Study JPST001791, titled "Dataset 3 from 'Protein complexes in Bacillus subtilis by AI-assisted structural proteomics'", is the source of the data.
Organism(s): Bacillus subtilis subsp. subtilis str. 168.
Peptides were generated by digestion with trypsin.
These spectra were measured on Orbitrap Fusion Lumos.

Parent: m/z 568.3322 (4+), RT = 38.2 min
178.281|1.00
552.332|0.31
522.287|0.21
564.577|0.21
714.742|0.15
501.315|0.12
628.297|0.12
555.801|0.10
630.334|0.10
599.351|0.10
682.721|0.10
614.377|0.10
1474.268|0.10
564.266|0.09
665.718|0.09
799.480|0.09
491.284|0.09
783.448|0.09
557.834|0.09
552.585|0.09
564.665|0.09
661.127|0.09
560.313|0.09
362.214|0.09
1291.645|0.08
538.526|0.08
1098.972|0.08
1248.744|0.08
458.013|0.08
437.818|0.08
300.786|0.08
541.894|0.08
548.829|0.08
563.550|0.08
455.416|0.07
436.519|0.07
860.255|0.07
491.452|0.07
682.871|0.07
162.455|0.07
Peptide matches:
1. KFSLTKPIIQAPM(ox)AGGITKPR: 90%
Modifications: oxidation on M13
Chemical formula: C103H176N28O27S
Theoretical neutral mass: 2269.2980 Da
Mass error: +0.7 ppm
Share of listed intensity explained: 29%
Bonds covered: 6 of 20
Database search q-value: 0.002
Protein match: Probable nitronate monooxygenase (yrpB, O05413)
Taxon: Bacillus subtilis
Assigned peaks:
- 501.315: y(4)
- 799.480: y(8)
- 522.287: y(10)(2+)
- 783.448: y(15)(2+)
- 665.718: y(19)(3+)
- 714.742: y(20)(3+)
- 614.377: b(11)(2+)
- 491.284: b(13)(3+)
- 560.313: b(5)-NH3
- 552.332: prec-CH4SO(4+)
- 552.585: prec-CH4SO(4+)+i